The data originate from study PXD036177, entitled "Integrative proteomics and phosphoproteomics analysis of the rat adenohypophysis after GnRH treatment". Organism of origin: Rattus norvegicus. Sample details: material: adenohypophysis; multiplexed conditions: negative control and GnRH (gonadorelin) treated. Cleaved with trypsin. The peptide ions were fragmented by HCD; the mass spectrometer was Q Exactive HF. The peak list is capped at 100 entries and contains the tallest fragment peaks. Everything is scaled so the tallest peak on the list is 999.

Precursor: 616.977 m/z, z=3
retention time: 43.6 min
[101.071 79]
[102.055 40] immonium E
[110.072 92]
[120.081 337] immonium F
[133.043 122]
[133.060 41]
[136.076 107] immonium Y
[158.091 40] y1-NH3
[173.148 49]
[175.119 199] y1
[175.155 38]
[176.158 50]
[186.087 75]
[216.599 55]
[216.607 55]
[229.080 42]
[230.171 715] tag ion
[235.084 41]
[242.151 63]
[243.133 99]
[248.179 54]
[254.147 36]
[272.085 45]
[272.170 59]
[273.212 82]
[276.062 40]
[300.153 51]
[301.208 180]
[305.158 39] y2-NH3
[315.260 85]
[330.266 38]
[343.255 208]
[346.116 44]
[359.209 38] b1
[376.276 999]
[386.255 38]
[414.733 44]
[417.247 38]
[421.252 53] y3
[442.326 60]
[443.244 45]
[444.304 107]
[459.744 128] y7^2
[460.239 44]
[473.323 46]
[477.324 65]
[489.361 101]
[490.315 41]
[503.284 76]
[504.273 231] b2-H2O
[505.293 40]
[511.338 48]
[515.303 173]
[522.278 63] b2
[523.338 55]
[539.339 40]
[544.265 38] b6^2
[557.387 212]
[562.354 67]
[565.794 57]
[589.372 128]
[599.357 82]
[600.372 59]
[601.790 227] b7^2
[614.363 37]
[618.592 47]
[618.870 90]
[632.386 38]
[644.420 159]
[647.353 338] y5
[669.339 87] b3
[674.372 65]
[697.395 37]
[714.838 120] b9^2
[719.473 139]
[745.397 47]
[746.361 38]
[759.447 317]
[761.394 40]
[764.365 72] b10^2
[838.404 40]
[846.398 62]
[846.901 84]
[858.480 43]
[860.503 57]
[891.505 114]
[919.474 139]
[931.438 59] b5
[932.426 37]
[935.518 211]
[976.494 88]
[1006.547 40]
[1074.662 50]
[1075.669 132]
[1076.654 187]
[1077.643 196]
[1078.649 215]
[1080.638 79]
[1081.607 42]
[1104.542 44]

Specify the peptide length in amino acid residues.
Residues: 12.

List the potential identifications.
(tmt)-EYFFDRDPEVFR (secure)

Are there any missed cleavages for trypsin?
The peptide has 1, after R6.